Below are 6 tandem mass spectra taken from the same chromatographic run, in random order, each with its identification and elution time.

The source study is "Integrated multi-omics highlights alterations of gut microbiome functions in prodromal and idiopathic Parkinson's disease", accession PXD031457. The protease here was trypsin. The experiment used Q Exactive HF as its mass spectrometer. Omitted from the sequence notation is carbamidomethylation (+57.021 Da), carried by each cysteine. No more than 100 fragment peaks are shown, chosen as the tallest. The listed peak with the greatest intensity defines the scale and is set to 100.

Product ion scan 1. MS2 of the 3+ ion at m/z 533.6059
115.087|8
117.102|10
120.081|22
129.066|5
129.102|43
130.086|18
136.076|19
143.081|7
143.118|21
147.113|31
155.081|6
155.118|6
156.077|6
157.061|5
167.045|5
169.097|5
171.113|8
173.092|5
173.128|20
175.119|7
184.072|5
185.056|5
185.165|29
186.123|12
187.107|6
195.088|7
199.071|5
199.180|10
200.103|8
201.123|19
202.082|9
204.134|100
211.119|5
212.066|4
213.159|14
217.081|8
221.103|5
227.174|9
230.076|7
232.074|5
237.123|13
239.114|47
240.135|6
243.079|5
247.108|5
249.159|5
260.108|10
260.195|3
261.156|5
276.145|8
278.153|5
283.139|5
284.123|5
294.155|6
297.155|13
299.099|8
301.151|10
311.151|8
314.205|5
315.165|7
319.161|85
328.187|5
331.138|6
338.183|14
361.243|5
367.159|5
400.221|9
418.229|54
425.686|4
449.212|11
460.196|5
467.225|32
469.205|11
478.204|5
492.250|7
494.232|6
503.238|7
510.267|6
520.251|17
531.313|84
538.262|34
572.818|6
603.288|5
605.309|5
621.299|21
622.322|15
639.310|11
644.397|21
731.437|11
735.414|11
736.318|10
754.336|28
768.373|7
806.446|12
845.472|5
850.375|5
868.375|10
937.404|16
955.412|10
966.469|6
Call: HTVEATDNSIIVDGK
Estimated confidence: near certain, 99%
Peak labels: y2+ 204.134, y3+ 319.161, y5+ 531.313, y4+ 418.229, b2+ 239.114, y1-H2O+ 129.102, b5+ 538.262, b4+ 467.225, y1+ 147.113, IV-CO internal 185.165, b7+ 754.336, b6-H2O+ 621.299, y6+ 644.397, TV-CO internal 173.128, TV internal 201.123, y1-NH3+ 130.086, b5-H2O+ 520.251, b9-H2O+ 937.404, IV internal 213.159, b3+ 338.183, NSI-H2O internal 297.155, y2-H2O+ 186.123, b4-H2O+ 449.212, b9-H2O++ 469.205, b6+ 639.310, y3-H2O+ 301.151, II-CO internal 199.180, b9+ 955.412, b8+ 868.375, y4-H2O+ 400.221, II internal 227.174, NS internal 202.082, b6-H2O++ 311.151, TD internal 217.081, DN internal 230.076, NSI internal 315.165, a5+ 510.267, AT-H2O internal 155.081, y2-NH3+ 187.107, b2-H2O+ 221.103, SII internal 314.205, TD-H2O internal 199.071, IVD internal 328.187, NS-H2O internal 184.072, y8+ 845.472, a2+ 211.119, AT internal 173.092, b8-H2O+ 850.375, b8-H2O++ 425.686
Retention time: 48.4 min

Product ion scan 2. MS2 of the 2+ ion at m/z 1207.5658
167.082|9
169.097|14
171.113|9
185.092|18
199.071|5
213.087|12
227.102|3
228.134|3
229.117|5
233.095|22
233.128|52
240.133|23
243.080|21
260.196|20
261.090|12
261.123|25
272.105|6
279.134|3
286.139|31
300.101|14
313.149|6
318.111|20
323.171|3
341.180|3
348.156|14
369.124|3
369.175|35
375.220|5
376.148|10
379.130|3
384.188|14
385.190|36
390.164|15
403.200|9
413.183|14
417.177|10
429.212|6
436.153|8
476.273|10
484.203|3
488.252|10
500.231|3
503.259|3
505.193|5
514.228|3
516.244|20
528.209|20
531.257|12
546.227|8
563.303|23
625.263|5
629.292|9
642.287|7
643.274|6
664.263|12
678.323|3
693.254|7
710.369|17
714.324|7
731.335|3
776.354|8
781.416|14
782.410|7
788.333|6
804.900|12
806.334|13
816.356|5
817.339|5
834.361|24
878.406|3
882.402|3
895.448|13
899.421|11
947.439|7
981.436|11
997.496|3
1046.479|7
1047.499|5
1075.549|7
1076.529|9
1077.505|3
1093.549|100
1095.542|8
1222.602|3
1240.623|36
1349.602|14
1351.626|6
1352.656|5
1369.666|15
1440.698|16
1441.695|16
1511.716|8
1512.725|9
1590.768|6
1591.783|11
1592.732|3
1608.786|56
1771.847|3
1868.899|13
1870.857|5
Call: EMGIDPYPAAEFPTNAFSTDIK
Estimated confidence: near certain, 99%
Peak labels: y10+ 1093.549, y15+ 1608.786, PY-CO internal 233.128, y11+ 1240.623, PAAE internal 369.175, GID internal 286.139, PY internal 261.123, y5+ 563.303, PAA internal 240.133, a2+ 233.095, b2-H2O+ 243.080, b3+ 318.111, PAAEF internal 516.244, y2+ 260.196, b5-H2O+ 528.209, DP-CO internal 185.092, y6+ 710.369, y13+ isotope 1441.695, y13+ 1440.698, y12+ 1369.666, b4-H2O+ 413.183, AEF internal 348.156, y7+ 781.416, PA internal 169.097, b3-H2O+ 300.101, PTNA internal 384.188, y17+ 1868.899, y8+ 895.448, b7+ 806.334, PTNAF internal 531.257, DP internal 213.087, b2+ 261.090, y15++ 804.900, DPY internal 376.148, MGID internal 417.177, y4+ 476.273, PYPAAE internal 629.292, GI internal 171.113, YPAA internal 403.200, y10-NH3+ 1076.529, y14+ isotope 1512.725, y14+ 1511.716, b5+ 546.227, y10-H2O+ 1075.549, PTN internal 313.149, b7-H2O+ 788.333, PYPA internal 429.212, b6+ 643.274, y15-H2O+ 1590.768, y3+ 375.220, b6-H2O+ 625.263, ID internal 229.117, y11-H2O+ 1222.602, y16+ 1771.847, y20++ 1077.505
Retention time: 109.9 min

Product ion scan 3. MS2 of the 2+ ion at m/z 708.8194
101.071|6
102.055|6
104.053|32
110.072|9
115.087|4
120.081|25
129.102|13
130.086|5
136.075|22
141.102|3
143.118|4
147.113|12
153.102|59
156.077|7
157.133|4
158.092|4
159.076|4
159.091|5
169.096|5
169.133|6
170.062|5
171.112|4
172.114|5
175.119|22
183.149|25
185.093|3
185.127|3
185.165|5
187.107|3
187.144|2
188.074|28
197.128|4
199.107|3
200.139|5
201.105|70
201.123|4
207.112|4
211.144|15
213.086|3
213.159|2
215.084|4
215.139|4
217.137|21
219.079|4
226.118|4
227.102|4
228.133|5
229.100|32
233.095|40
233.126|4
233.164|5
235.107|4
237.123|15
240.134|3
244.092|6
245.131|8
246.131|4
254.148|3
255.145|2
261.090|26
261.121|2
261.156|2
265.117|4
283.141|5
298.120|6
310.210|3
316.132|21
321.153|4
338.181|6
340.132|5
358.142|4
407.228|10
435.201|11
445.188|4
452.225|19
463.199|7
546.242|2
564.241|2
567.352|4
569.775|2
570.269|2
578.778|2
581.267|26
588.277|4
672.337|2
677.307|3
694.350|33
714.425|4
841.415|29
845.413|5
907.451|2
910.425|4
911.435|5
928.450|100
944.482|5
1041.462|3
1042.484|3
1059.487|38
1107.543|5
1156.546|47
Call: MEPMSFIENYR
Estimated confidence: near certain, 99%
Peak labels: y7+ 928.450, PM-CO internal 201.105, y9+ 1156.546, a2+ 233.095, y8+ 1059.487, y5+ 694.350, PM internal 229.100, immonium M 104.053, y6+ 841.415, b2+ 261.090, y4+ 581.267, immonium F 120.081, immonium Y 136.075, y1+ 175.119, PMS internal 316.132, y3+ 452.225, y3-NH3+ 435.201, PMSF internal 463.199, immonium E 102.055, PMS-H2O internal 298.120, EN internal 244.092, y2+ 338.181, b3-H2O+ 340.132, SF-CO internal 207.112, MS internal 219.079, y2-NH3+ 321.153, EP internal 227.102, SF internal 235.107, b3+ 358.142, y1-NH3+ 158.092, EP-CO internal 199.107, y9++ 578.778, y9-H2O++ 569.775, y4-NH3+ 564.241
Retention time: 95.0 min

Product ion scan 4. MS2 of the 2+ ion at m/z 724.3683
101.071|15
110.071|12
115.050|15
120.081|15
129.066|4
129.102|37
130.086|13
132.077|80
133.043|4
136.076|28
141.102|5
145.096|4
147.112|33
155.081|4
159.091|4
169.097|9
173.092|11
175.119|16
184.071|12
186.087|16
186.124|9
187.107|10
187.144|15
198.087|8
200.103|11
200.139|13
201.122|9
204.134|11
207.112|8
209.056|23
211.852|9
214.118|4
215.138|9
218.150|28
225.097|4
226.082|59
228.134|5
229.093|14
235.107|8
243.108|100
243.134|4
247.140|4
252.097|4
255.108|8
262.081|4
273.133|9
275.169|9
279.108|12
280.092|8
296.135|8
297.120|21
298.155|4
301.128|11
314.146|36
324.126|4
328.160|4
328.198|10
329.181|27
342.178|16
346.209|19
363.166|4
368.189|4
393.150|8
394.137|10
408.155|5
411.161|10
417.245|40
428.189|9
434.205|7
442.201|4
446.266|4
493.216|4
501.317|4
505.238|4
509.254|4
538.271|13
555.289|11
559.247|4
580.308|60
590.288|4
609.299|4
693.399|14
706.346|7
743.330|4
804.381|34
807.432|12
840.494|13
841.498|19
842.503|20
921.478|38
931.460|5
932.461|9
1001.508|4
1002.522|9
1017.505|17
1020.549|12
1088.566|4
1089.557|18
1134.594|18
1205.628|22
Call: NQANVNNIYAQAK
Estimated confidence: near certain, 99%
Peak labels: b2+ 243.108, y5+ 580.308, b2-NH3+ 226.082, y4+ 417.245, y8+ 921.478, y1-H2O+ 129.102, b3+ 314.146, y1+ 147.112, y2+ 218.150, immonium Y 136.076, y3-NH3+ 329.181, y11+ 1205.628, b3-NH3+ 297.120, y3+ 346.209, y10+ 1134.594, AN internal 186.087, NNI internal 342.178, immonium Q 101.071, NN internal 229.093, y6+ 693.399, y2-H2O+ 200.139, y1-NH3+ 130.086, y7+ 807.432, y9+ 1020.549, QA internal 200.103, y3-H2O+ 328.198, b4-NH3+ 411.161, b4+ 428.189, y2-NH3+ 201.122, NV-CO internal 186.124, YA-CO internal 207.112, YA internal 235.107, b3-H2O+ 296.135, YAQA internal 434.205, NI internal 228.134, NV internal 214.118, YAQ internal 363.166, b2-H2O+ 225.097, NVN internal 328.160, NVNN internal 442.201, NNIY internal 505.238
Retention time: 45.8 min

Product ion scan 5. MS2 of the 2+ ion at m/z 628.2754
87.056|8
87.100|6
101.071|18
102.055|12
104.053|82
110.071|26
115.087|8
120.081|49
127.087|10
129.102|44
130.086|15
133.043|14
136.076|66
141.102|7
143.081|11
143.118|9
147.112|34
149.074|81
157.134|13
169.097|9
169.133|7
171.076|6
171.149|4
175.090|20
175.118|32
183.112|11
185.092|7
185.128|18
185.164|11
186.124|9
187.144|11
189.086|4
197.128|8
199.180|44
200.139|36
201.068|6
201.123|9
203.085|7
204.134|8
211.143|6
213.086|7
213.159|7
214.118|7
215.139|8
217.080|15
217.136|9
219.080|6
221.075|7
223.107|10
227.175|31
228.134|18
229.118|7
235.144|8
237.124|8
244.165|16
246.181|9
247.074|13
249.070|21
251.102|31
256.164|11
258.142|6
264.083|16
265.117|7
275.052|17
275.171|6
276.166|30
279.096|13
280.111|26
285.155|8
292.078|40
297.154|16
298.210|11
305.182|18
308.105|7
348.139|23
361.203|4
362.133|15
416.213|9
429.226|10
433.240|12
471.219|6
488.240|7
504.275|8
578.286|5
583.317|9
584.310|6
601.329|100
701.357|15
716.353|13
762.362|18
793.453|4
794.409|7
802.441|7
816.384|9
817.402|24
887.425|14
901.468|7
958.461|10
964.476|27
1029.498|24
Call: MCFTDPAQGTK
Estimated confidence: near certain, 98%
Peak labels: y6+ 601.329, immonium M 104.053, immonium F 120.081, y1-H2O+ 129.102, b2+ 292.078, y1+ 147.112, y9+ 964.476, y8+ 817.402, y3+ 305.182, immonium Q 101.071, a2+ 264.083, PAQ internal 297.154, y1-NH3+ 130.086, immonium C(cam) 133.043, y7+ 716.353, y4+ 433.240, y4-NH3+ 416.213, y6-H2O+ 583.317, y5+ 504.275, y6-NH3+ 584.310
Retention time: 51.0 min

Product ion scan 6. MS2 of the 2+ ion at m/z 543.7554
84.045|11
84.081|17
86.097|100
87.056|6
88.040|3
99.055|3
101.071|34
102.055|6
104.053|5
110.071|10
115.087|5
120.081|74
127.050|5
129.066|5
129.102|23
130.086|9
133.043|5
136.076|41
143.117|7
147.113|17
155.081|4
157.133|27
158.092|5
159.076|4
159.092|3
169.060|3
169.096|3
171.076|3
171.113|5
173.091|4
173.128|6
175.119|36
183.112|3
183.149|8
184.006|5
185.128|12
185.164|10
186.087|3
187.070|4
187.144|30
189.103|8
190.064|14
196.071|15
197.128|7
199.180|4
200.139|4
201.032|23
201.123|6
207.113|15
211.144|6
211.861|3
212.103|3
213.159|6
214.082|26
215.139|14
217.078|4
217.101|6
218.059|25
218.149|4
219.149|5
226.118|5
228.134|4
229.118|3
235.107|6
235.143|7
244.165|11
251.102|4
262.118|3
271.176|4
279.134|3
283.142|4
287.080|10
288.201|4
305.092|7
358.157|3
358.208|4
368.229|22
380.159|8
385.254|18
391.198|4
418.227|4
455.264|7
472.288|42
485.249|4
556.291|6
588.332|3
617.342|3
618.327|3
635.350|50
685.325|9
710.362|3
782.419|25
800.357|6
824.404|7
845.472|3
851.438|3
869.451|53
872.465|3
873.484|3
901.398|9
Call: GCSFYSPIR
Estimated confidence: near certain, 99%
Peak labels: immonium L/I 86.097, immonium F 120.081, y7+ 869.451, y5+ 635.350, y4+ 472.288, immonium Y 136.076, y1+ 175.119, y6+ 782.419, b2+ 218.059, y3-NH3+ 368.229, y3+ 385.254, SF-CO internal 207.113, a2+ 190.064, b3-H2O+ 287.080, PI-CO internal 183.149, y4-NH3+ 455.264, b3+ 305.092, SF internal 235.107, PI internal 211.144, y1-NH3+ 158.092, immonium C(cam) 133.043, y2+ 288.201, y4-NH3++ 228.134, YS internal 251.102, y2-NH3+ 271.176, y5-H2O+ 617.342, y7-H2O+ 851.438, y5-NH3+ 618.327
Retention time: 59.9 min